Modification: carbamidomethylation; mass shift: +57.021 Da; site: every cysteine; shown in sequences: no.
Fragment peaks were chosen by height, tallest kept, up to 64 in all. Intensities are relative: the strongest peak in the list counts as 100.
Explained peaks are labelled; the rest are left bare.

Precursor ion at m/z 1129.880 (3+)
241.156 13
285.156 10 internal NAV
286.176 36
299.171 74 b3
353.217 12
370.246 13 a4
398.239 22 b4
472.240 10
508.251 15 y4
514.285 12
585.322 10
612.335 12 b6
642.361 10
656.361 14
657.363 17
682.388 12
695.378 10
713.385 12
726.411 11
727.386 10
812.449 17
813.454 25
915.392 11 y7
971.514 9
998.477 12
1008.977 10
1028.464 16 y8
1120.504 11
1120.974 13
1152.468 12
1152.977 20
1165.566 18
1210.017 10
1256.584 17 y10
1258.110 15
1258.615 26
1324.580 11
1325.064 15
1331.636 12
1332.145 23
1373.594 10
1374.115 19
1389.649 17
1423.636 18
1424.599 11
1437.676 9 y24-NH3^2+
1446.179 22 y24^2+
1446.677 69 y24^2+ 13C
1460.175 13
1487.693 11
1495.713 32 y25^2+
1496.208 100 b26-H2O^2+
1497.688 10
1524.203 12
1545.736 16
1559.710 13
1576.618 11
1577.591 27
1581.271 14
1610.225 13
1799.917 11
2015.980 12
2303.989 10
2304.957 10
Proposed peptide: LNAVVN[+0.9840]DFWAEISESVDKIEVLYEDEGFR 40%

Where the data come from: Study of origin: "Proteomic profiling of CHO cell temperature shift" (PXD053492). The sample under study is from Cricetulus griseus. Sample details: strain: CHO-K1 (monoclonal antibody producing); material: cells; medium: SFM-II; treatment: temperature shift to 31 °C. Proteolysis was carried out with trypsin. How were the spectra acquired? On Orbitrap Eclipse, using HCD.